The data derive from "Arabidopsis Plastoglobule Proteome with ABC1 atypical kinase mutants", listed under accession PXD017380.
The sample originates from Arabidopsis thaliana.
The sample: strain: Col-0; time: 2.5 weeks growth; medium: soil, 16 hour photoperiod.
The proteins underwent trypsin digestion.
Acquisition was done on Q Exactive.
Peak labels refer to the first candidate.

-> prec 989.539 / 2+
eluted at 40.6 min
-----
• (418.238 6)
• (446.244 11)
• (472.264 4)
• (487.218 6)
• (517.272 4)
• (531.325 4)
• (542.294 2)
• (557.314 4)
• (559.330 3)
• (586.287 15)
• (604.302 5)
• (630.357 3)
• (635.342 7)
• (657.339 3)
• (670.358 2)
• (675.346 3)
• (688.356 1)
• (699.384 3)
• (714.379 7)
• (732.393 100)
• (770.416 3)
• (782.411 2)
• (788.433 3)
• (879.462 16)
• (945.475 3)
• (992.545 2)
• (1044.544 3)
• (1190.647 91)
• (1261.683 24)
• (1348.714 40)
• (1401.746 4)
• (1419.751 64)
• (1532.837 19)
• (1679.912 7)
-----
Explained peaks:
- 446.24: b4
- 487.22: int(PPEY)
- 531.33: a5
- 542.29: b5-NH3
- 559.33: b5
- 586.29: int(PPEYV)
- 630.36: b6
- 635.34: y5
- 699.38: b7-H2O
- 714.38: y6-H2O
- 732.39: y6
- 770.42: b8-H2O
- 788.43: b8
- 879.46: y7
- 992.55: y8
- 1190.65: y10
- 1261.68: y11
- 1348.71: y12
- 1401.75: y13-H2O
- 1419.75: y13
- 1532.84: y14
- 1679.91: y15
ID: LGQFIASAPTLFPPEYVK, probability 99%
Modifications: none | Elemental formula: C96H144N20O25 | Calculated monoisotopic mass: 1977.0612 Da | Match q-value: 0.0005 | Measured neutral mass: 1977.063 Da | Order not fixed by the main ion series: L1-Q3, P9-T10, P14-K18